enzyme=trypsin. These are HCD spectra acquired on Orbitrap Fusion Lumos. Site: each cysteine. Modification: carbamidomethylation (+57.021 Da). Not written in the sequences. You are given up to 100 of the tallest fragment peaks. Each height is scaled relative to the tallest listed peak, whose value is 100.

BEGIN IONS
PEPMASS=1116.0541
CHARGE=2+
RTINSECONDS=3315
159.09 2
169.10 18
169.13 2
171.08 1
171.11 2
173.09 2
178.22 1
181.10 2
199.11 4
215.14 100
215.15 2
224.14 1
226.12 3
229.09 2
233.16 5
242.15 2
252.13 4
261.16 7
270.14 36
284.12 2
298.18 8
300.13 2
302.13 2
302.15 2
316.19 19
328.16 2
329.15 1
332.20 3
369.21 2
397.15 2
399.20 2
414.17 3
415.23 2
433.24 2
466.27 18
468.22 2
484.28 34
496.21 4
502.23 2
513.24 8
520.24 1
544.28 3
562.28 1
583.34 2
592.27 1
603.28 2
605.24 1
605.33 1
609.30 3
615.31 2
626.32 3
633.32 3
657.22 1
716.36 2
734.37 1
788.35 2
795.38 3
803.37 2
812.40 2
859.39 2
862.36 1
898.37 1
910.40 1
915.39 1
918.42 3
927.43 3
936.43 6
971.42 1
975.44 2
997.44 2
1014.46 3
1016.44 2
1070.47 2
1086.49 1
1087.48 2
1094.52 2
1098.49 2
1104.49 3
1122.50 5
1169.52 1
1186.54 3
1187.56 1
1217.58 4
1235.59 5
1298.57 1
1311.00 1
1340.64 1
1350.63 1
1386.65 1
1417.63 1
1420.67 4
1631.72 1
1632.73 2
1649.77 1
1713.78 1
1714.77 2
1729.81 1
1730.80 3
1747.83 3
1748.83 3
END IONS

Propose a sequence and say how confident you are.
LFATEATSDWLNANNVPATPV
Match probability: 99%

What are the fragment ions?
159.09 W immonium, 169.10 internal PA, 171.11 internal TP-CO, 173.09 internal AT, 181.10 internal TP-H2O, 199.11 internal TP, 215.14 y2, 229.09 internal NN, 233.16 a2, 252.13 internal PAT-H2O, 261.16 b2, 270.14 internal PAT, 284.12 internal ATE-H2O, 298.18 y3-H2O, 300.13 internal NAN, 302.13 internal ATE, 316.19 y3, 328.16 internal NNV, 332.20 b3, 369.21 y4-H2O, 399.20 internal ANNV, 414.17 internal NANN, 415.23 b4-H2O, 433.24 b4, 466.27 y5-H2O, 484.28 y5, 502.23 internal SDWL, 544.28 b5-H2O, 562.28 b5, 583.34 y6, 605.33 a6, 615.31 b6-H2O, 633.32 b6, 716.36 b7-H2O, 734.37 b7, 918.42 b9-H2O, 936.43 b9, 1094.52 a10, 1104.49 b10-H2O, 1122.50 b10, 1217.58 b11-H2O, 1235.59 b11, 1420.67 b13, 1631.72 b15-NH3, 1632.73 b15-NH3 isotope, 1729.81 b16-H2O, 1730.80 b16-NH3, 1747.83 b16, 1748.83 b16 isotope

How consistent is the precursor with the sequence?
The theoretical value, m/z 1116.0526, yields a relative error of +1.4 ppm.